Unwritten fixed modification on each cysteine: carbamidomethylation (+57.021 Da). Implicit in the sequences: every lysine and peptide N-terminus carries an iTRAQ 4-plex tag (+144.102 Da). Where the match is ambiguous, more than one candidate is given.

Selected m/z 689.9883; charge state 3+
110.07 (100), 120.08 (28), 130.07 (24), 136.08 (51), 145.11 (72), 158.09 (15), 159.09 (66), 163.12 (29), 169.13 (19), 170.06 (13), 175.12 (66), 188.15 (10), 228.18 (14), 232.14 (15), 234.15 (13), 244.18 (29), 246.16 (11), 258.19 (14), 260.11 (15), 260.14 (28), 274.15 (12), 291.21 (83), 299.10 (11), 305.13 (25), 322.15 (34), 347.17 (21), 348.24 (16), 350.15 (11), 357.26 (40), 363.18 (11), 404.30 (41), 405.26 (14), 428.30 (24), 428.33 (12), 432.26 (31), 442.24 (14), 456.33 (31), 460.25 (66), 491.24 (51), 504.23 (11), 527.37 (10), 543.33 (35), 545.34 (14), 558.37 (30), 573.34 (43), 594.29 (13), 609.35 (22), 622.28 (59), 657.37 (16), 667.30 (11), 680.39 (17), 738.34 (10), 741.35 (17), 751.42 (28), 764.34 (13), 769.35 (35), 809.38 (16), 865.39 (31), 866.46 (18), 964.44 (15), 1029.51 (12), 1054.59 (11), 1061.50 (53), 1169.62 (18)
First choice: SMQMFHTPVTSAMQGDR (confidence 99%)
PTMs: only the fixed ones | Calculated monoisotopic mass: 2066.9458 Da | Share of listed intensity explained: 36% | Bonds covered: 11 of 16 | From protein: Selenocysteine-specific elongation factor (Eefsec, Q9JHW4) | Protein positions: 255-271 | Organism: Mus musculus
Fragment ions:
175.12: y1
347.17: y3
764.34: y7
865.39: y8
964.44: y9
1061.50: y10
232.14: b1
363.18: b2
491.24: b3
622.28: b4
769.35: b5
504.23: b7 2+
158.09: y1-NH3
594.29: a4
741.35: a5
110.07: imm(H)
120.08: imm(F)
145.11: whole tag

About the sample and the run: The material is from Mus musculus. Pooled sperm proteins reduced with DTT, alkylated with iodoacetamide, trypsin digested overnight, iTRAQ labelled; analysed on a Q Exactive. Conditions of this sample: material: sperm; itraq mix: Cmtm4 knockout and wild type. Proteins were digested with trypsin. Tandem mass spectra were obtained on Q Exactive.